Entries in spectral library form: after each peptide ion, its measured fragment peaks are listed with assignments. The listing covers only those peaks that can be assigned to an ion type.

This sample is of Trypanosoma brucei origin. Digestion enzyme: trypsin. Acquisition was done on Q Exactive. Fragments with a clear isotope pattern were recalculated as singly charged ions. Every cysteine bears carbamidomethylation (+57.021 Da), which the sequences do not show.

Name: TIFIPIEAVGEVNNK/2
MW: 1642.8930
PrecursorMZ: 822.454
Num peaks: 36
102.056 2 immonium E
120.081 25 immonium F
129.103 8 y1-H2O
130.087 3 y1-NH3
147.113 6 y1
159.077 2 int. GE-CO
169.061 2 int. GE-H2O
183.150 12 int. IP-CO
187.072 3 int. GE
187.145 41 a2
211.144 6 int. IP
215.140 76 b2
261.159 7 y2
300.153 3 int. EAV
340.188 7 int. PIE
344.197 2 b3-H2O
358.173 2 y3-NH3
362.208 75 b3
375.199 5 y3
411.225 12 int. PIEA
447.298 4 a4
474.268 7 y4
475.291 3 b4
510.294 4 int. PIEAV
603.315 2 y5
643.310 2 y6-NH3
660.332 22 y6
759.398 8 y7
830.438 11 y8
941.472 3 y9-H2O
959.481 13 y9
1072.567 3 y10
1152.591 5 y11-NH3
1169.618 100 y11
1282.705 3 y12
1429.768 3 y13
Assignment confidence: confident, 99%

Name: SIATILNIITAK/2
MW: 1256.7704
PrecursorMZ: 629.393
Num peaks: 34
129.103 8 y1-H2O
130.087 3 y1-NH3
145.098 3 int. AT-CO
147.113 7 y1
155.081 1 int. AT-H2O
173.094 4 int. AT
173.129 100 a2
187.144 3 int. TI-CO
197.129 1 int. TI-H2O
199.181 1 int. IL-CO
200.140 2 y2-H2O
201.124 44 b2
215.139 3 int. TI
218.151 4 y2
227.176 2 int. IL
228.135 5 int. LN
268.167 6 int. IAT-H2O
272.161 10 b3
286.176 2 int. IAT
319.198 14 y3
341.219 8 int. ILN
355.199 14 b4-H2O
373.209 5 b4
432.282 10 y4
442.267 3 int. TILN
454.303 2 int. ILNI
468.279 5 b5-H2O
545.367 4 y5
659.410 17 y6
772.494 33 y7
885.580 14 y8
986.627 16 y9
1039.655 9 y10-H2O
1057.663 31 y10
Assignment confidence: confident, 99%

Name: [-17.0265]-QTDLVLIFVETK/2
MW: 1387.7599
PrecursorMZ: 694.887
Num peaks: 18
101.071 11 immonium Q
102.055 15 immonium E
120.081 66 immonium F
129.102 30 y1-H2O
147.113 15 y1
248.161 28 y2
328.116 11 b3
359.192 23 y3-H2O
377.203 13 y3
413.203 68 a4
416.259 11 y7-H2O^2
441.197 100 b4
476.272 20 y4
512.269 21 a5
540.271 75 b5
623.338 75 y5
736.424 38 y6
849.510 66 y7
Assignment confidence: confident, 99%

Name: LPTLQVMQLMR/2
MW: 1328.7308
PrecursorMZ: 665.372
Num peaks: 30
101.071 11 immonium Q
171.113 28 int. PT-CO
175.119 32 y1
181.097 20 int. PT-H2O
183.150 24 a2
187.144 15 int. TL-CO
199.108 32 int. PT
211.144 20 b2
215.139 9 int. TL
242.149 9 int. LQ
284.197 16 a3
289.135 5 y2-NH3
294.181 30 b3-H2O
306.160 8 y2
312.192 33 b3
419.245 9 y3
440.253 22 int. PTLQ
539.317 7 int. PTLQV
547.304 16 y4
551.298 5 y9-H2O^2
553.333 8 b5
678.343 56 y5
777.412 81 y6
888.447 16 y7-NH3
905.471 100 y7
1018.556 65 y8
1119.602 85 y9
1199.629 6 y10-NH3
1216.655 73 y10
1329.744 21 prec
Assignment confidence: confident, 99%